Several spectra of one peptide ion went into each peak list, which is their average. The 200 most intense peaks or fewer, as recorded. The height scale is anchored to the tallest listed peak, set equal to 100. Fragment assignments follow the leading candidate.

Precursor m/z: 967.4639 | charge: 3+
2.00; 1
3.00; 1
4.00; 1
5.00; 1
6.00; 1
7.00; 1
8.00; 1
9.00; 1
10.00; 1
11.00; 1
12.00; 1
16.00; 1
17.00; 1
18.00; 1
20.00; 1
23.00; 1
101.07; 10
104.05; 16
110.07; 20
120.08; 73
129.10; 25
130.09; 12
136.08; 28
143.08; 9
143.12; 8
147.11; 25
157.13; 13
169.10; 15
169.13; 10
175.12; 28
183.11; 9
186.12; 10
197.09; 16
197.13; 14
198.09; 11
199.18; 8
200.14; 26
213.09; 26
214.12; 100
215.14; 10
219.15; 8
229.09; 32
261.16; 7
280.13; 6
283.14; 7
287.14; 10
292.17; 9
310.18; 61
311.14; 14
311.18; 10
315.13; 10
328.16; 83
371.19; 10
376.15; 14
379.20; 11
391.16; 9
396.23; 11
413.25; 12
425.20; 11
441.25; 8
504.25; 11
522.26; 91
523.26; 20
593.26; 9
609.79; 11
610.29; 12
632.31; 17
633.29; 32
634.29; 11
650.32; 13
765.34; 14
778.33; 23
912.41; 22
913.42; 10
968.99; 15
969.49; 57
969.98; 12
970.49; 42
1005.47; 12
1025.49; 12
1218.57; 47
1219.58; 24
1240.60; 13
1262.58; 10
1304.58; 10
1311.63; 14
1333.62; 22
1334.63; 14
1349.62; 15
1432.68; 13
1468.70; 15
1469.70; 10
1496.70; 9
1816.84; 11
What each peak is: 147.11 [y1], 310.18 [y2], 425.20 [y3], 522.26 [y4], 650.32 [y5], 765.34 [y6], 912.41 [y7], 1025.49 [y8], 1240.60 [y11], 1311.63 [y12], 214.12 [b2], 328.16 [b3], 441.25 [b4], 129.10 [y1-H2O], 130.09 [y1-NH3], 292.17 [y2-H2O], 504.25 [y4-H2O], 632.31 [y5-H2O], 633.29 [y5-NH3], 197.09 [b2-NH3], 311.14 [b3-NH3], 610.29 [b6-NH3], 186.12 [a2], 413.25 [a4], 143.08 [int AA], 213.09 [int PD], 229.09 [int NN], 261.16 [int IF], 287.14 [int AGSA], 315.13 [int AGAD], 371.19 [int GEIA], 376.15 [int PDY], 391.16 [int FDQ], 101.07 [Q immonium], 104.05 [M immonium], 120.08 [F immonium], 136.08 [Y immonium], 311.18 [y2 isotope], 523.26 [y4 isotope], 634.29 [y5-NH3 isotope], 913.42 [y7 isotope]
Peptide call: VNNIGEIAAAGADM[Oxidation]FVAGSAIFDQPDYK (prob. 90%)
PTMs: oxidation on M14; Monoisotopic mass: 2899.3698 Da; Explained intensity: 61%; Cleavages seen: 13 of 27; Protein: Ribulose-phosphate 3-epimerase (rpe, P0AG07); Location: 182-209; Organism: Escherichia coli; Residues the ladder does not order: V1-N2, G5-V16, G18-A20

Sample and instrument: The sample was obtained from Escherichia coli. Fragmented by HCD.